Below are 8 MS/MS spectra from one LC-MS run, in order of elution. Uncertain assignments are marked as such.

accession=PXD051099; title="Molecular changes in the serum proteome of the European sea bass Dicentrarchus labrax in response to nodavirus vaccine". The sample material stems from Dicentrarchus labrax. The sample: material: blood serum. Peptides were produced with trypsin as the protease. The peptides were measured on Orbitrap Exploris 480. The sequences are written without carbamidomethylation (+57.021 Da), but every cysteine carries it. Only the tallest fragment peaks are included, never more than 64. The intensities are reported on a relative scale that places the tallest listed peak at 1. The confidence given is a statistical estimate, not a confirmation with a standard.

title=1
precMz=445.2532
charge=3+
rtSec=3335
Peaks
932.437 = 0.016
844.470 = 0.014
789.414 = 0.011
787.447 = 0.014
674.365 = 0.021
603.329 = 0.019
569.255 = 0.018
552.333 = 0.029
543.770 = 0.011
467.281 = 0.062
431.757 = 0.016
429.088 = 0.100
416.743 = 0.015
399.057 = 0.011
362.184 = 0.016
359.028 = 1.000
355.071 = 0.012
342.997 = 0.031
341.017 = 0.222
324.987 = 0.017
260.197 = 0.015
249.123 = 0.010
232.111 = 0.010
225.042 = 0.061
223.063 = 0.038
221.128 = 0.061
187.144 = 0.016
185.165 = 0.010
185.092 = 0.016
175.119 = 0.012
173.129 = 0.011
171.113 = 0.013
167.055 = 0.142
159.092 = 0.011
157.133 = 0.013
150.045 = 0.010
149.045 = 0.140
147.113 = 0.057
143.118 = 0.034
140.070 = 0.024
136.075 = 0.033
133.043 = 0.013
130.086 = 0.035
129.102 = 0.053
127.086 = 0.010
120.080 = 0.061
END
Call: ETGLAN[Deamidated]RFALLK
Conf.: 0.85
Monoisotopic mass: 1332.7402 Da
Mass error: -1.8 ppm
Fragment ions: 120.080 imm(F); 129.102 y1-H2O; 130.086 y1-NH3; 147.113 y1; 187.144 y3++; 260.197 y2; 431.757 y7++; 467.281 y8++; 552.333 y10++; 569.255 b6-H2O

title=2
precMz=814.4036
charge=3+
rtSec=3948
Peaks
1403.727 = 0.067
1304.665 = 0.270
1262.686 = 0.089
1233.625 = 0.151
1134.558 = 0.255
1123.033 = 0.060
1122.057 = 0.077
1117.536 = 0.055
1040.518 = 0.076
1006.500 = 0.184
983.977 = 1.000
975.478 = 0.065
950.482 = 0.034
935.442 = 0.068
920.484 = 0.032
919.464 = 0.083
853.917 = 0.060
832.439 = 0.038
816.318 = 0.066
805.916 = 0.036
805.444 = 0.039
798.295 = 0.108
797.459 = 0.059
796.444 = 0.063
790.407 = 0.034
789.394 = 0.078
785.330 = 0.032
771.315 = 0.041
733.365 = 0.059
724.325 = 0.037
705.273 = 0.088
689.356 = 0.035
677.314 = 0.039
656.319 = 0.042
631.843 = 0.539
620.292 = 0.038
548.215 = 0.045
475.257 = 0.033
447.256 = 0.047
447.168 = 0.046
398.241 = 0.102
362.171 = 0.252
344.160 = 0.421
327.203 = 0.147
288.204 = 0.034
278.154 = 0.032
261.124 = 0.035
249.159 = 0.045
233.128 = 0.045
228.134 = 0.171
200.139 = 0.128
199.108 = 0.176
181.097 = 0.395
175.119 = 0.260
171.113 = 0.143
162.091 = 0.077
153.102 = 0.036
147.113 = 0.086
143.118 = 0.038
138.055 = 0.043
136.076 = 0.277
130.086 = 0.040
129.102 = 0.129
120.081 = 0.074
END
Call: [Delta:H(2)C(2)]-ATYIPYEAEDPVECLHVRPR
Conf.: 0.40
Fragment ions: 136.076 imm(Y); 171.113 a2; 175.119 y1; 181.097 b2-H2O; 199.108 b2; 233.128 int(PY-CO); 261.124 int(PY); 344.160 b3-H2O; 362.171 b3; 475.257 b4; 631.843 y10++; 689.356 y11++; 705.273 int(PYEAED); 789.394 y13++; 853.917 y14++; 920.484 y7-NH3; 935.442 b8; 983.977 y16++; 1040.518 y17++; 1122.057 y18++; 1262.686 y10

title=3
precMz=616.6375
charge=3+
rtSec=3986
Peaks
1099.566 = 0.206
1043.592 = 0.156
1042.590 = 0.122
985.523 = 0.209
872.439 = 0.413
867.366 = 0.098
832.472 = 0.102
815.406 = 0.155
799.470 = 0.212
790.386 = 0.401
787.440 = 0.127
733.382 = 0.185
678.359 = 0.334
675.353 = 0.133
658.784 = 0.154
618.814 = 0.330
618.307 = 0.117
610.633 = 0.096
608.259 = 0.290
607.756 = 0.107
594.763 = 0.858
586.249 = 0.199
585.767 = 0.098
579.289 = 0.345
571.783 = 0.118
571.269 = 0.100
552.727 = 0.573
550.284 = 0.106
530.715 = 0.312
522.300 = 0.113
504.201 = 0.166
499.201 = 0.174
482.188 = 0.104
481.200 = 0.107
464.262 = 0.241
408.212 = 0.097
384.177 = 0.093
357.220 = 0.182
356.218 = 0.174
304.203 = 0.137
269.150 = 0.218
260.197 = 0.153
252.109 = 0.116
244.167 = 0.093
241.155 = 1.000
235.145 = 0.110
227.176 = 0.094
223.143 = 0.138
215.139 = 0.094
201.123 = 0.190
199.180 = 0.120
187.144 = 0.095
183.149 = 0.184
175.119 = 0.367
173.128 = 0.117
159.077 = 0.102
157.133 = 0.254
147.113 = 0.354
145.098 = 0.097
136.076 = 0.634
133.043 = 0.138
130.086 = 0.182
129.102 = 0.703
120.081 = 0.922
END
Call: [Delta:H(2)C(2)]-ELDDIHNIGHVDAAFR
Conf.: 0.85
Monoisotopic mass: 1846.8962 Da
Mass error: -3.0 ppm
Fragment ions: 120.081 imm(F); 175.119 y1; 241.155 a2; 252.109 int(HN); 269.150 b2; 384.177 b3; 408.212 y7++; 464.262 y4; 499.201 b4; 550.284 y10++; 579.289 y5; 610.633 precursor-H2O+++; 618.814 y11++; 675.353 y12++; 678.359 y6; 790.386 y14++; 872.439 y8; 985.523 y9; 1099.566 y10

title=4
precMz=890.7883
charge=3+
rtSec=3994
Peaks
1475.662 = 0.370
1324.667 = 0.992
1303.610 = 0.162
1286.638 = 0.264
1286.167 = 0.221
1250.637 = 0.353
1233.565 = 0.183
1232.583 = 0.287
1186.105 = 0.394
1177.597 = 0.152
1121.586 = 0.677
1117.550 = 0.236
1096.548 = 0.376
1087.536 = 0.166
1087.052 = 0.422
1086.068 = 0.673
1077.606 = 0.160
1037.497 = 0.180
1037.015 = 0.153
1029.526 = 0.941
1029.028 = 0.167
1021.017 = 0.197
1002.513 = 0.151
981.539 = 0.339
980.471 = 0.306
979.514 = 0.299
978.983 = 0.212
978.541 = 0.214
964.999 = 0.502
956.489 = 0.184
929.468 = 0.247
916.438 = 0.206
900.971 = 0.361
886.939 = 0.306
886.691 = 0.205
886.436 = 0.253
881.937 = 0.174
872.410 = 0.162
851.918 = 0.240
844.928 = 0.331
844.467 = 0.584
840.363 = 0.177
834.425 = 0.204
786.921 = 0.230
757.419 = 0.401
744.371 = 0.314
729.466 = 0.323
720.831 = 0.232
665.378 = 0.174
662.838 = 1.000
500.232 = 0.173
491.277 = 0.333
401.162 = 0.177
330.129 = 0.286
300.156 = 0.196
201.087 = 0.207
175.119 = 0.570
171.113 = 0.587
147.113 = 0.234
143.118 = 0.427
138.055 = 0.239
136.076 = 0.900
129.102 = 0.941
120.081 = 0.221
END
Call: VAEEALEQIN[Deamidated]QDRTHGYILSLNR
Conf.: 0.85
Also possible: VAEEALEQINQ[Deamidated]DRTHGYILSLNR (0.05)
Localization is not certain.
Monoisotopic mass: 2669.3409 Da
Mass error: +0.8 ppm
Fragment ions for the first candidate: 136.076 imm(Y); 143.118 a2; 171.113 b2; 175.119 y1; 300.156 b3; 330.129 int(AEE); 500.232 b5; 665.378 y11++; 786.921 y13++; 900.971 y15++; 956.489 y16-NH3++; 964.999 y16++; 1021.017 y17-NH3++; 1029.526 y17++; 1086.068 y18++; 1121.586 y19++; 1177.597 y20-NH3++; 1186.105 y20++; 1250.637 y21++; 1286.167 y22++

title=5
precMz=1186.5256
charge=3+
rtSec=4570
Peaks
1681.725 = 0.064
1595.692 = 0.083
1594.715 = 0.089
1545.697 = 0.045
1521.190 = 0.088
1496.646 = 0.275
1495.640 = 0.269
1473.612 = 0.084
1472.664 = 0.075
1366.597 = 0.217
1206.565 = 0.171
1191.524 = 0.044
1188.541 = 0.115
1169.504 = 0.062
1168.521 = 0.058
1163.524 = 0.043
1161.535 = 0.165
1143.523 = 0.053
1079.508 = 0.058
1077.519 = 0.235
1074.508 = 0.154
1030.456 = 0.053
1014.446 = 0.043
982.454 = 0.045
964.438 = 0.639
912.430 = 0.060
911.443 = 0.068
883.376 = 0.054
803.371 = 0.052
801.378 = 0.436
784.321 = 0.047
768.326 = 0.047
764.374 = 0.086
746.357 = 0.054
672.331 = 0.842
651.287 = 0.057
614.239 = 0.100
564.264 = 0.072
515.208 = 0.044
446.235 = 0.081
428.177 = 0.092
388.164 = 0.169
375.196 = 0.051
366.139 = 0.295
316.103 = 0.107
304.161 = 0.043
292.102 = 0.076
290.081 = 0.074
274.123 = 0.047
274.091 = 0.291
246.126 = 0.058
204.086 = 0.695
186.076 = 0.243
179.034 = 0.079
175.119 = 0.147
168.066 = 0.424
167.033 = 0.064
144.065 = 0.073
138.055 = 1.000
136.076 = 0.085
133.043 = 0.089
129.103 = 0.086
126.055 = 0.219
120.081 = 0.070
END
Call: GFCKASLFYSPTNDADTSVECEIYEPEAAER isolated at M+1
Conf.: 0.98
Monoisotopic mass: 3555.5446 Da
Fragment ions: 120.081 imm(F); 133.043 imm(C(cam)); 136.076 imm(Y); 175.119 y1; 274.123 b5-NH3++; 290.081 int(EC); 304.161 y2; 375.196 y3; 428.177 int(PTND); 446.235 y4; 564.264 b5; 614.239 int(PTNDAD); 651.287 b6; 672.331 y6; 746.357 b7-H2O; 764.374 b7; 801.378 y7; 883.376 y15-NH3++; 911.443 b8; 964.438 y8; 1074.508 b9; 1077.519 y9; 1143.523 b10-H2O; 1161.535 b10; 1188.541 y10-H2O; 1206.565 y10; 1366.597 y11; 1495.640 y12; 1496.646 y12 M+1; 1594.715 y13; 1681.725 y14

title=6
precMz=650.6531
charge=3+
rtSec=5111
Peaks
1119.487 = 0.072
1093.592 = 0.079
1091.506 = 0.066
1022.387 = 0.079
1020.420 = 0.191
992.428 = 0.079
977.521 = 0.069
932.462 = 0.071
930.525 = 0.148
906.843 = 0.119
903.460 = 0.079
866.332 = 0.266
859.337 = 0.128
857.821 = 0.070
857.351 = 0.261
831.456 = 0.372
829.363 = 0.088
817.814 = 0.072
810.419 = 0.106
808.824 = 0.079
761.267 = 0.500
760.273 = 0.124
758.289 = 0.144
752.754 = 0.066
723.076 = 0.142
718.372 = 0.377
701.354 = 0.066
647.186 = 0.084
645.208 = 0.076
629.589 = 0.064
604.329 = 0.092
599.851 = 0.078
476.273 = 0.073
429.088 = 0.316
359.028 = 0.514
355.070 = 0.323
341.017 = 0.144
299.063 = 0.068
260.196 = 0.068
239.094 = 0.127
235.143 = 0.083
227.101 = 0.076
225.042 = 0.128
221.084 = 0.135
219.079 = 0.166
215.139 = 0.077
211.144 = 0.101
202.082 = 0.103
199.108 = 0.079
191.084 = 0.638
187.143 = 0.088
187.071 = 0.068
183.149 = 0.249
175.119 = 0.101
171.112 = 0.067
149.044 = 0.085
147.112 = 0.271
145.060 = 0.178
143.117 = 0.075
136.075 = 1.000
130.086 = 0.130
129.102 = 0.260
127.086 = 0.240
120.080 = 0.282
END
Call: SGGEYELVYVLNQDTIK + a sodium ion in place of a proton (+21.982 Da) (site open)
Conf.: 0.90
Fragment ions: 129.102 y1-H2O; 130.086 y1-NH3; 136.075 imm(Y); 145.060 b2; 147.112 y1; 202.082 b3; 260.196 y2; 476.273 y4; 604.329 y5; 645.208 b6; 701.354 y6-NH3; 718.372 y6; 758.289 b7; 810.419 y13++; 829.363 a8; 831.456 y7; 857.351 b8; 903.460 y15++; 930.525 y8; 992.428 a9; 1020.420 b9; 1091.506 a10; 1093.592 y9; 1119.487 b10

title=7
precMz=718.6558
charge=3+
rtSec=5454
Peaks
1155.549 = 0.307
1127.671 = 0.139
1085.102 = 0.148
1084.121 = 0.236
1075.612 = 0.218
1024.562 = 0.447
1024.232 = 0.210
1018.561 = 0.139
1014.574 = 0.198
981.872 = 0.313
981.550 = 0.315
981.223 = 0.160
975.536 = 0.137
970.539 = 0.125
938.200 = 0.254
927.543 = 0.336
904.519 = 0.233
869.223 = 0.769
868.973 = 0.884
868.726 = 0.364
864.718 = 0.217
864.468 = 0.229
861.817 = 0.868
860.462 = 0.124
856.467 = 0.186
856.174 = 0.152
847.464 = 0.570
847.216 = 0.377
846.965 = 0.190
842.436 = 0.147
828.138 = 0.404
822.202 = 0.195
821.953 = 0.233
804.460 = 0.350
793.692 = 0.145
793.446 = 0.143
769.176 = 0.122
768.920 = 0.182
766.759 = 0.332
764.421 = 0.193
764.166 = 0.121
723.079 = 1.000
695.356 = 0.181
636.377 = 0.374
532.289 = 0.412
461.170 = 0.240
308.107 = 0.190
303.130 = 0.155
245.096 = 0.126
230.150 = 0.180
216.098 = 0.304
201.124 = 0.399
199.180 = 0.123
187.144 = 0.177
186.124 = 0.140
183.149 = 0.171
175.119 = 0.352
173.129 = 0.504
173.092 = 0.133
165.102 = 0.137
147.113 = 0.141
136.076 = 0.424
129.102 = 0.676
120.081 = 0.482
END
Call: DSQMYMIQPDTFYPPYR isolated at M+2
Conf.: 0.75
Fragment ions: 120.081 imm(F); 136.076 imm(Y); 175.119 y1; 303.130 a3; 532.289 y4; 695.356 y5; 1155.549 y9

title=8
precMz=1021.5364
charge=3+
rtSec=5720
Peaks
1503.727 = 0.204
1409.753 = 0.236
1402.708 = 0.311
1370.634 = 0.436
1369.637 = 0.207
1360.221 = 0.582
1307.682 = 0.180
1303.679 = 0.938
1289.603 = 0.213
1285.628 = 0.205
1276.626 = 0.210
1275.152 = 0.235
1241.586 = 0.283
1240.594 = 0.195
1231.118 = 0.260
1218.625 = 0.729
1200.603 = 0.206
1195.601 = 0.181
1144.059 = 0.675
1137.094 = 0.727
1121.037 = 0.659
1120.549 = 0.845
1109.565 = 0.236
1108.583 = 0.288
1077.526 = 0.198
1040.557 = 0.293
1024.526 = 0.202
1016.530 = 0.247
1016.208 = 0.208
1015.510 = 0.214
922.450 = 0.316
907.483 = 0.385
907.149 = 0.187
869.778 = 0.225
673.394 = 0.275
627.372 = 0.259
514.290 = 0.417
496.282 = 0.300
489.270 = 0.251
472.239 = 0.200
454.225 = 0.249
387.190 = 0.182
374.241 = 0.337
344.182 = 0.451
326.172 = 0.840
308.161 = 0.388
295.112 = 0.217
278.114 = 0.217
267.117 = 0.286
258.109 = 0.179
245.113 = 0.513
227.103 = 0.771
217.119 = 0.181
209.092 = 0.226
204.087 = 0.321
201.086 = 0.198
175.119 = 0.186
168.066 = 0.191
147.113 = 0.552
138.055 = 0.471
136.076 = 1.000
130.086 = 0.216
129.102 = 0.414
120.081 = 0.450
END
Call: [Acetyl]-TTVLGLYGHYIRPQVGNYLSDAIDNIK
Conf.: 0.40
Fragment ions: 129.102 y1-H2O; 130.086 y1-NH3; 136.076 imm(Y); 147.113 y1; 217.119 a2; 227.103 b2-H2O; 245.113 b2; 278.114 int(NY); 326.172 b3-H2O; 344.182 b3; 374.241 y3; 387.190 int(LSDA); 472.239 y4-NH3; 489.270 y4; 496.282 b5-H2O; 514.290 b5; 627.372 b6; 673.394 y6; 907.149 y24+++; 907.483 y24+++ M+1; 1108.583 y19++; 1137.094 y20++; 1195.601 b21++; 1218.625 y21++; 1231.118 b22++; 1275.152 y22++; 1303.679 y23++; 1360.221 y24++; 1409.753 y25++